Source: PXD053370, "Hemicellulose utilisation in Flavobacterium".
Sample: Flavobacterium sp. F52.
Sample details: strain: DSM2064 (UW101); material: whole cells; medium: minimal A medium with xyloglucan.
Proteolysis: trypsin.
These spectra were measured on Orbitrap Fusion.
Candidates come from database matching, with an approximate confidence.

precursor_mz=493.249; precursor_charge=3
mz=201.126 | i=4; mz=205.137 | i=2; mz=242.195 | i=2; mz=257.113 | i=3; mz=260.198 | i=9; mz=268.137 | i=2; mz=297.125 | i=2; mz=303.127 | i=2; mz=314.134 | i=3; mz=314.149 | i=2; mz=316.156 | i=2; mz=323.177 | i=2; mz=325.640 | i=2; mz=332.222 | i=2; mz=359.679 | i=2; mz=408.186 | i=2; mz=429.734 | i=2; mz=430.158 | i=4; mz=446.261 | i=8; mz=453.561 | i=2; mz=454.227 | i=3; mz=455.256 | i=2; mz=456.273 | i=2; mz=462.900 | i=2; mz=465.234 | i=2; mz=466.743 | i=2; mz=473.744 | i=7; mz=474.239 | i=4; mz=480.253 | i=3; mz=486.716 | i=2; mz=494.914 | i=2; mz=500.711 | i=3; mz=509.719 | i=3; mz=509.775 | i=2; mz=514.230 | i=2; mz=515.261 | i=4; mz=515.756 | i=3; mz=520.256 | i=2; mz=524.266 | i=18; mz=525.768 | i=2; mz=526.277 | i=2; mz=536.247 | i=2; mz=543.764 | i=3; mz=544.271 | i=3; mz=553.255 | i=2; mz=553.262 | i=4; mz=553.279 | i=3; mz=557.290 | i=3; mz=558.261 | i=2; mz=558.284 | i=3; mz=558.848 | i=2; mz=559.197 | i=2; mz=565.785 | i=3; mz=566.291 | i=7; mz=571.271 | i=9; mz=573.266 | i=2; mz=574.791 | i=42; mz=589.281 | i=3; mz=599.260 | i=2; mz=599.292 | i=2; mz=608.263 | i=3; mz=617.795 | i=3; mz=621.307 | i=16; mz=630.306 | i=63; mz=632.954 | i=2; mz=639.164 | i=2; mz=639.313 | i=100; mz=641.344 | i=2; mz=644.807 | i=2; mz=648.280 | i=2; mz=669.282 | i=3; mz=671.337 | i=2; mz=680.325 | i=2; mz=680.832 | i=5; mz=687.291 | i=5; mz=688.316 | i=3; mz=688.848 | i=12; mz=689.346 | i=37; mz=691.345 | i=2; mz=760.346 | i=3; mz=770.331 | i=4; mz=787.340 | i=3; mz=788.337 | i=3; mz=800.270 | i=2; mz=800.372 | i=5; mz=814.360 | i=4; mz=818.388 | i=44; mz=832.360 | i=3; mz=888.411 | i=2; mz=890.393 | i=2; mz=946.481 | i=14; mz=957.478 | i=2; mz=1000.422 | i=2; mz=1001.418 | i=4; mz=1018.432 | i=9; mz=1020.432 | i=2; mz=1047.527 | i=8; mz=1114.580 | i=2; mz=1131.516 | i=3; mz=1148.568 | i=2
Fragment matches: 201.13: b2, 260.20: y2, 430.16: internal ENEG, 446.26: y4, 465.23: y8-NH3++, 473.74: y8++, 515.26: y9-H2O++, 515.76: y9-NH3++, 524.27: y9++, 536.25: b10-H2O++, 557.29: y5-H2O, 558.28: y5-NH3, 565.79: y10-H2O++, 574.79: y10++, 630.31: y11-H2O++, 639.31: y11++, 671.34: y6-H2O, 680.33: y12-NH3++, 688.85: y12++, 689.35: y6, 800.37: y7-H2O, 818.39: y7, 946.48: y8, 1047.53: y9, 1148.57: y10
Ranked matches:
#1 TVETTKENEGEIK: 0.99
Share of listed intensity explained: 65%; Bond coverage: 9 of 12; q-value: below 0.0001; Precursor neutral mass: 1476.725 Da; Order taken from the database: N8-E9, G10-E11, I12-K13